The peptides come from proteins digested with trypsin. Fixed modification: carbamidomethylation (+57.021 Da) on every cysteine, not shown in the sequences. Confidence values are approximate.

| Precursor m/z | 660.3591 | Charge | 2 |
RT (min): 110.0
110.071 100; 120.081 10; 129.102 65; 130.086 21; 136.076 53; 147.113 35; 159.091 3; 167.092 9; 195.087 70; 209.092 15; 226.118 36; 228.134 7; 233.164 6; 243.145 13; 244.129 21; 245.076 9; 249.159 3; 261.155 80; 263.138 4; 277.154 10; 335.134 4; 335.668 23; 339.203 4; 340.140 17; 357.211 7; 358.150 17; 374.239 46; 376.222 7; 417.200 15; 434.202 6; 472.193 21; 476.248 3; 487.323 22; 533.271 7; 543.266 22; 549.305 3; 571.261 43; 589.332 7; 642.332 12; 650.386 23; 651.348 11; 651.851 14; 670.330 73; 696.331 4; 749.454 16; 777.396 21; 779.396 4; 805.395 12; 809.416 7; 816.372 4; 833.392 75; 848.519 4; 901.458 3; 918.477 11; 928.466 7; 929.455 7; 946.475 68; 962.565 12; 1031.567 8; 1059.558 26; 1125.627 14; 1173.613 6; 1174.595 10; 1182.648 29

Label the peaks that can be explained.
y1 +K 147.113 | y2 +N 261.155 | y3 +L 374.239 | y4 +L 487.323 | y5 +Y 650.386 | y6 +V 749.454 | y7 +V 848.519 | y8 +N 962.565 | y9 +Y 1125.627 | y10 +G 1182.648 | b2 +HG 195.087 | b3 +Y 358.150 | b4 +N 472.193 | b5 +V 571.261 | b6 +V 670.330 | b6(2+) 335.668 | b7 +Y 833.392 | b7(2+) 417.200 | b8 +L 946.475 | b9 +L 1059.558 | y1-H2O 129.102 | y1-NH3 130.086 | y2-H2O 243.145 | y2-NH3 244.129 | y3-NH3 357.211 | b3-H2O 340.140 | b7-NH3 816.372 | b8-H2O 928.466 | b8-NH3 929.455 | a2 167.092 | a5 543.266 | a6 642.332 | a7 805.395 | a8 918.477 | a9 1031.567 | p-H2O(2+) 651.348 | internal LN 228.134 | internal YL-CO 249.159 | internal VY 263.138 | internal YL 277.154 | internal GYN 335.134 | internal VYL 376.222 | internal GYNV 434.202 | internal YNVV 476.248 | immonium H 110.071 | immonium Y 136.076 | p-H2O(2+) 13C 651.851

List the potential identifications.
HGYNVVYLLNK - confident, 99%

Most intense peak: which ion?
mz=110.071; ion=immonium H; description=the immonium ion of histidine

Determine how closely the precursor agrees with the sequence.
A theoretical m/z of 660.3590 puts the error at +0.2 ppm.

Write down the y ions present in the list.
y1, y2, y3, y4, y5, y6, y7, y8, y9 and y10.